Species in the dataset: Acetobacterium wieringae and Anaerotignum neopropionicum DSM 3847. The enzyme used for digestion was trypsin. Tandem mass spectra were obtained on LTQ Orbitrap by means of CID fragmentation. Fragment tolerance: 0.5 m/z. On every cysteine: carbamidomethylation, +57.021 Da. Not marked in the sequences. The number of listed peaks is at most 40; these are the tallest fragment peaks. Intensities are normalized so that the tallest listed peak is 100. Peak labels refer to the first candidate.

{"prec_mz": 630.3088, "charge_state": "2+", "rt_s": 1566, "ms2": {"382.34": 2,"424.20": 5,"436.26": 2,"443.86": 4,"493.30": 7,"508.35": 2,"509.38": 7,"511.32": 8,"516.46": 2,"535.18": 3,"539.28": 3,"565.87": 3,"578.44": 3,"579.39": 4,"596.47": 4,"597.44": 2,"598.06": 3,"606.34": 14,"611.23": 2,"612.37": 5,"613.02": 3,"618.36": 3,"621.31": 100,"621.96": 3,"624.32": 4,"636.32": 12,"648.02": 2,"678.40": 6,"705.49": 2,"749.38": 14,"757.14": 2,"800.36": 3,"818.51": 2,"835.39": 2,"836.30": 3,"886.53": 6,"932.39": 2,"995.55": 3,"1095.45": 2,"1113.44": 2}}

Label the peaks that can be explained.
424.20  y3
539.28  y4
636.32  y5
749.38  y6
886.53  y7
443.86  y7^2
509.38  y8^2
565.87  y9^2
511.32  b4
624.32  b5
836.30  b7
1113.44  b9
618.36  y5-18
493.30  b4-18
606.34  b5-18
932.39  b8-18
1095.45  b9-18
621.31  prec-18^2

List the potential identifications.
ELMHIPDNYK, 99%

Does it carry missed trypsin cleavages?
None were missed.

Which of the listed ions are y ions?
y3, y4, y5, y6, y7, y8 and y9.

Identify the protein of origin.
Phosphoserine aminotransferase (serC, A0A136WHW9, Anaerotignum neopropionicum), residues 60 to 69.

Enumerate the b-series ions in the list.
b4, b5, b7 and b9.